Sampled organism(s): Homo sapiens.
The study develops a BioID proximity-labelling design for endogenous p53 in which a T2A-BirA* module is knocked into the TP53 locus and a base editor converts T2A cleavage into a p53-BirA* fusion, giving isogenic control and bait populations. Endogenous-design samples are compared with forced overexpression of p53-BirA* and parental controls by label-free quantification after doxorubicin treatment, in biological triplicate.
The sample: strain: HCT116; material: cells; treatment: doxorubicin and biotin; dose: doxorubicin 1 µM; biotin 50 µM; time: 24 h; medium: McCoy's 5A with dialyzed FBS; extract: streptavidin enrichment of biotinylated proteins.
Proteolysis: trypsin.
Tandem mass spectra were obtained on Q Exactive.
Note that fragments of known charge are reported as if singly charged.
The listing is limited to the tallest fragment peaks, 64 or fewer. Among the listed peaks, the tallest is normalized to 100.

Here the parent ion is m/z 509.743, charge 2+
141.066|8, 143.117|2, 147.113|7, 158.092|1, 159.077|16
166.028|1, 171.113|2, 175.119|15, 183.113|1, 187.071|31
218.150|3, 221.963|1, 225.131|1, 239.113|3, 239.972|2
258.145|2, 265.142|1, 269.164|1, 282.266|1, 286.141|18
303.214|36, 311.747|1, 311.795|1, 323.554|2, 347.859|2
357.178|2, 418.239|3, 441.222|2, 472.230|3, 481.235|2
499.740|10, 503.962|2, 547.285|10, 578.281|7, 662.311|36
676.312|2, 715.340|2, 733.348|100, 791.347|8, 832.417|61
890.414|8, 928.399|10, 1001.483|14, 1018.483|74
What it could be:
1) GEVADEDKR (confidence 0.99)
Mods: none; Calculated monoisotopic mass: 1017.4727 Da; Matched intensity: 81%; Source protein: Polycomb complex protein BMI-1 (BMI1, P35226); Observed mass: 1017.471 Da; Order not shown by the fragments: none
Assignments:
143.117  internal-VA-CO
158.092  y1-NH3
159.077  a2
171.113  internal-VA
175.119  y1
187.071  b2
258.145  a3
265.142  y4-H2O 2+
286.141  b3
303.214  y2
357.178  b4
418.239  y3
472.230  y8-H2O 2+
481.235  y8 2+
547.285  y4
662.311  y5
715.340  y6-H2O
733.348  y6
832.417  y7
1018.483  parent